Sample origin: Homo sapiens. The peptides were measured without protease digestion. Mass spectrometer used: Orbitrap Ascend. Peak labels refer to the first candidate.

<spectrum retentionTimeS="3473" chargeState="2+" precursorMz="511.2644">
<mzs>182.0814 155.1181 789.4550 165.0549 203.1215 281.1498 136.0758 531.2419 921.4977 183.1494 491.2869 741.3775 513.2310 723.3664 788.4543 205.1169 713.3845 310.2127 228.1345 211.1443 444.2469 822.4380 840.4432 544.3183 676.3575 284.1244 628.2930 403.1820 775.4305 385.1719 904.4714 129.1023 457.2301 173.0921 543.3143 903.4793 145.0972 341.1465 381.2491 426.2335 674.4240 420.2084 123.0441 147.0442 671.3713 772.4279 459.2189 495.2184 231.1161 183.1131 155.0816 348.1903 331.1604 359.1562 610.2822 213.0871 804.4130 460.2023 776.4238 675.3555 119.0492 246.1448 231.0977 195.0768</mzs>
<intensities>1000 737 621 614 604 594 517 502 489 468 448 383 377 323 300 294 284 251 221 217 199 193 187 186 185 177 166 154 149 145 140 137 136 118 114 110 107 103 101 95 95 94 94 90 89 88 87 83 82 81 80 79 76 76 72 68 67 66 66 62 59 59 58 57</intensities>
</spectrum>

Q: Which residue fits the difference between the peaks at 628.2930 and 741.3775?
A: The spacing of 113.0845 matches leucine or isoleucine (L/I), whose residue mass is 113.0841.

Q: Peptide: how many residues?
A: It contains 9 residues.

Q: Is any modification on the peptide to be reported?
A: None to report.

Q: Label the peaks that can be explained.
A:
mz,ion
136.0758,Imm-Y
145.0972,a2
155.0816,b2-H2O
173.0921,b2
182.0814,y1
281.1498,y2
284.1244,b3-H2O
310.2127,int(PIV)
341.1465,int(ETQ-H2O)
359.1562,int(ETQ)
385.1719,b4-H2O
403.1820,b4
460.2023,int(TETQ)
491.2869,y4
513.2310,b5-H2O
531.2419,b5
610.2822,b6-H2O
628.2930,b6
713.3845,a7
723.3664,b7-H2O
741.3775,b7
822.4380,b8-H2O
840.4432,b8

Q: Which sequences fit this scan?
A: ATETQPIVY (confident)